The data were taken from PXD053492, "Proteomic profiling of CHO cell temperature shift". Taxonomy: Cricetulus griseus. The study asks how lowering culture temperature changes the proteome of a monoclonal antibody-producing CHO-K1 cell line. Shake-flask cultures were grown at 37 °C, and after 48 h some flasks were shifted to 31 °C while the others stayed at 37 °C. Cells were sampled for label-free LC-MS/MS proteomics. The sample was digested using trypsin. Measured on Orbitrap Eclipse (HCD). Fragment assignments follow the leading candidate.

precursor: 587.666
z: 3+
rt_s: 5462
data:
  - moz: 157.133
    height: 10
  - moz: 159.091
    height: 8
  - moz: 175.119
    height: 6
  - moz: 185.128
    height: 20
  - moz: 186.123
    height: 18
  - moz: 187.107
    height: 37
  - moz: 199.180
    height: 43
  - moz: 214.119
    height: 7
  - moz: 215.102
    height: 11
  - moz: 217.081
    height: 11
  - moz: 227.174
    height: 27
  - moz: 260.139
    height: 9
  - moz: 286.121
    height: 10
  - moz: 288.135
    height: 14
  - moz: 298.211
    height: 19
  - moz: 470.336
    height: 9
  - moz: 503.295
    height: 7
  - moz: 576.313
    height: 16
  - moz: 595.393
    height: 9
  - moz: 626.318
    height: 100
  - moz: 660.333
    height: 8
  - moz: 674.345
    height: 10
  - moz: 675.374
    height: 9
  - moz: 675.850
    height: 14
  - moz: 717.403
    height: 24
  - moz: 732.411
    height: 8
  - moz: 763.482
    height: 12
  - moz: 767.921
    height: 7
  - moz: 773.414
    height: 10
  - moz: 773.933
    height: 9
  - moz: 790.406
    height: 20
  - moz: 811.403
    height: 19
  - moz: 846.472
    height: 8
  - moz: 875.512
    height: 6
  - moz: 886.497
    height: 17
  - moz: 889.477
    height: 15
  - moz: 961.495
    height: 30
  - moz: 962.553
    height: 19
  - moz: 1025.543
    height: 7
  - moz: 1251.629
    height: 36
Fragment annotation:
- 157.133: internal LA-28
- 175.119: y1
- 185.128: internal LA
- 199.180: a2
- 227.174: b2
- 298.211: b3
- 626.318: y10^2
- 674.345: y5
- 675.850: y11^2
- 767.921: y13^2
- 811.403: y6
- 1025.543: y8
- 1251.629: y10
Suggested sequence: ILALVPETIHEELQR [almost certain, 99%]
Elemental formula: C79H133N21O24
Calculated monoisotopic mass: 1759.9832 Da
Cleavages seen: 8 of 14
From protein: DNA primase (Prim1, G3HRM7)
Organism: Cricetulus griseus
Neutral mass: 1759.976 Da
Stretches of unproven order: P6-E7, T8-I9, E11-Q14